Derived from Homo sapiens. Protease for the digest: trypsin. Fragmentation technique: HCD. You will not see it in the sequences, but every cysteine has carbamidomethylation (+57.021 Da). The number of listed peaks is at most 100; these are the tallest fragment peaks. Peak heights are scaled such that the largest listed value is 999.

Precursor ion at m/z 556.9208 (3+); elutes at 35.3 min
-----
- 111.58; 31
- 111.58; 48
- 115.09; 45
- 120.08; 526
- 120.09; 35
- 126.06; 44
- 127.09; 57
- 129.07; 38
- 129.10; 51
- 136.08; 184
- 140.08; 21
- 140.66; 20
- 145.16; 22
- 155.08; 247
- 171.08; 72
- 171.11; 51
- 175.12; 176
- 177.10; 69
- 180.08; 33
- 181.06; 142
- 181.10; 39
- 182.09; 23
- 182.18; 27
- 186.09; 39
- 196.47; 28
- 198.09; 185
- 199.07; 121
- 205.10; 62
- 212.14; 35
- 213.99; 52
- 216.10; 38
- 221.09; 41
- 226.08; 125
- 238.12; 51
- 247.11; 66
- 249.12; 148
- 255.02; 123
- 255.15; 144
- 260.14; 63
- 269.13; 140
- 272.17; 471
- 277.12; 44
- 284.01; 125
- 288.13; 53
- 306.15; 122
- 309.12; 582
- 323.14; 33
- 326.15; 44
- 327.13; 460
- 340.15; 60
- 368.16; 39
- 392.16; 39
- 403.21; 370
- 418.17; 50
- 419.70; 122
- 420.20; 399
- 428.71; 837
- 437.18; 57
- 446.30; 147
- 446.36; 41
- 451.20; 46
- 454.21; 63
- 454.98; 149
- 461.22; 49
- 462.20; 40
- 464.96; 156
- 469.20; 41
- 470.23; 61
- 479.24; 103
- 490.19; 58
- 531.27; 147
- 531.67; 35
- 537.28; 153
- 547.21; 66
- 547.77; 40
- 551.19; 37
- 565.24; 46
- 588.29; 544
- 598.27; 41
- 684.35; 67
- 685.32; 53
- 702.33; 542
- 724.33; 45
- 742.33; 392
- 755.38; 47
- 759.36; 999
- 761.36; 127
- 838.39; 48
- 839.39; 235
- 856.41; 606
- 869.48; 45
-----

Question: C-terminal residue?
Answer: Arginine, R.

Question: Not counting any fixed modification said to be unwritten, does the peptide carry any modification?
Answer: No modification to report.

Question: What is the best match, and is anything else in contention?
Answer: ESQYGFTPGNGQMPR
Conf.: near certain

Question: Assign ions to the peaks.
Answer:
y1 +R	175.12
y2 +P	272.17
y3 +M	403.21
y4 +Q	531.27
y5 +G	588.29
y6 +N	702.33
y7 +G	759.36
y8 +P	856.41
y8(2+)	428.71
y9(2+) +T	479.24
y2-NH3	255.15
y7-NH3	742.33
y8-NH3	839.39
y8-NH3(2+)	420.20
y9-H2O(2+)	470.23
y14-H2O(2+)	761.36
b2-H2O	199.07
b3-H2O	327.13
b4-H2O	490.19
b5-H2O	547.21
int(PG-CO)	127.09
int(PG)	155.08
int(GF-CO)	177.10
int(SQ-H2O)	198.09
int(GF)	205.10
int(SQ)	216.10
int(YG)	221.09
int(FT)	249.12
int(PGN)	269.13
int(GFT-H2O)	288.13
int(GFT)	306.15
int(PGNG)	326.15
int(YGF)	368.16
int(PGNGQ)	454.21
imm(F)	120.08
imm(Y)	136.08

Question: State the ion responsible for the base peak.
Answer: The ion y7 accounts for m/z 759.36: the last 7 residues (GNGQMPR), charge 1+.

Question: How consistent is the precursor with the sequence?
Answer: Calculated m/z 556.9193 implies an error of +2.6 ppm.

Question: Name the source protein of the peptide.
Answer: UDP-N-acetylglucosamine transferase subunit ALG13 (ALG13, Q9NP73), residues 712 to 726.